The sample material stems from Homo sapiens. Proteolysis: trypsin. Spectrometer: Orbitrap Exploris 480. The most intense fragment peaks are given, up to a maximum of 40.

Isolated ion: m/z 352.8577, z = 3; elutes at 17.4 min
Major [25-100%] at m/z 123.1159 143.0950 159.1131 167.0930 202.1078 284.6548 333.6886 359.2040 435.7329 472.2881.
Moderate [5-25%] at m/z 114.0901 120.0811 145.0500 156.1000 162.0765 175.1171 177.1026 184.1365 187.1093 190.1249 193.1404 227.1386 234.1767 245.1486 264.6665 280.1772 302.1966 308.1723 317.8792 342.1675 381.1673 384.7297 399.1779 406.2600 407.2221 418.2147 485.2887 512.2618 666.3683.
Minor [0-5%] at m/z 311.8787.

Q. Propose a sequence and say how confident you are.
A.
1. SVGFH[Carbamidomethyl]LPSR (confidence 90%)

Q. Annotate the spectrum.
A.
159.11  a2
333.69  y5^2+
359.20  y3
472.29  y4
435.73  y7^2+
399.18  internal GFH[Carbamidomethyl]
666.37  y5
175.12  y1
120.08  Imm-F
308.17  internal H[Carbamidomethyl]L
407.22  y6^2+
187.11  b2
280.18  internal H[Carbamidomethyl]L-CO
512.26  internal GFH[Carbamidomethyl]L

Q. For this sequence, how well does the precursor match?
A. Computed m/z 352.8577, giving 0.0 ppm error.

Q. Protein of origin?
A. Apolipoprotein B-100 (APOB, P04114), residues 1325 to 1333.

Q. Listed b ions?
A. b2.

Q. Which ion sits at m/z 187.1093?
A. m/z 187.1093 is b2: the first 2 residues (SV), charge 1+.